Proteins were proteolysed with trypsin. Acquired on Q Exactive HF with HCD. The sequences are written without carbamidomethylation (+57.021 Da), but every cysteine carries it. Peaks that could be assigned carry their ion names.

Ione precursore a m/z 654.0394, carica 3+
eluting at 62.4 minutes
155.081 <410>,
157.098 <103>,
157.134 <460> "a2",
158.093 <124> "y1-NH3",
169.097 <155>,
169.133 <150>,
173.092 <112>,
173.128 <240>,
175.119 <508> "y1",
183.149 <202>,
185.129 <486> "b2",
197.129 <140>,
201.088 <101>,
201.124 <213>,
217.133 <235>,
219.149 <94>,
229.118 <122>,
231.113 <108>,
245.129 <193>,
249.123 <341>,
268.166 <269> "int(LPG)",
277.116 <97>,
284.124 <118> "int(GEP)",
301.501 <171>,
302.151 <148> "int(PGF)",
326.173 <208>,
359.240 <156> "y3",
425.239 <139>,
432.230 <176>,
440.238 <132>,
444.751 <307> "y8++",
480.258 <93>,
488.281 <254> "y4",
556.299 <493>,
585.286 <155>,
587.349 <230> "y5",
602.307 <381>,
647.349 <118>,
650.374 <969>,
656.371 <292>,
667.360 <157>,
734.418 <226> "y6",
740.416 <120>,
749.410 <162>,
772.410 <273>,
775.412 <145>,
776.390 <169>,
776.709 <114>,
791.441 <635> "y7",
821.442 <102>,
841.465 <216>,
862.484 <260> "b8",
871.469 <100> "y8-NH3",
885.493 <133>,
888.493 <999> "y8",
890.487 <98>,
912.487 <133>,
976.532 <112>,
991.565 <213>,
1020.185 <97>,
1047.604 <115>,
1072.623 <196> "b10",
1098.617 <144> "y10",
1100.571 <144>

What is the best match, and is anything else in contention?
IALQLHGEPLPGFVEALR (0.99)

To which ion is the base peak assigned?
Peak m/z 888.493 -> y8: the last 8 residues (PGFVEALR), charge 1+.